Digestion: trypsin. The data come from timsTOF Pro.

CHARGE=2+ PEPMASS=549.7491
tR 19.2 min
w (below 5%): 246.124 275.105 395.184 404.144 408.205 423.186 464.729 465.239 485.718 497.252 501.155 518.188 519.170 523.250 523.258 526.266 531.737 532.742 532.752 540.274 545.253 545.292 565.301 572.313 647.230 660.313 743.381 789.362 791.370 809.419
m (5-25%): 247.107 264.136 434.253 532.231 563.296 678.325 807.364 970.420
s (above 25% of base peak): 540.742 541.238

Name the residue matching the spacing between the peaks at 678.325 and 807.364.
Gap 129.039: glutamate (E), residue mass 129.043.

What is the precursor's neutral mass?
1097.484 Da, from (m/z − 1.00728) × 2.

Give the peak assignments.
434.25 -> y3 +MKR, 563.30 -> y4 +E, 678.33 -> y5 +D, 807.36 -> y6 +E, 970.42 -> y7 +Y, 485.72 -> y7++, 660.31 -> y5-H2O, 395.18 -> y6-H2O++, 275.11 -> b2-NH3, 404.14 -> b3-NH3, 518.19 -> b4-H2O, 519.17 -> b4-NH3, 647.23 -> b5-H2O, 264.14 -> a2, 540.74 -> precursor-H2O++, 541.24 -> precursor-NH3++

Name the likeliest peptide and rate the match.
QYEDEMKR
Confidence: 0.99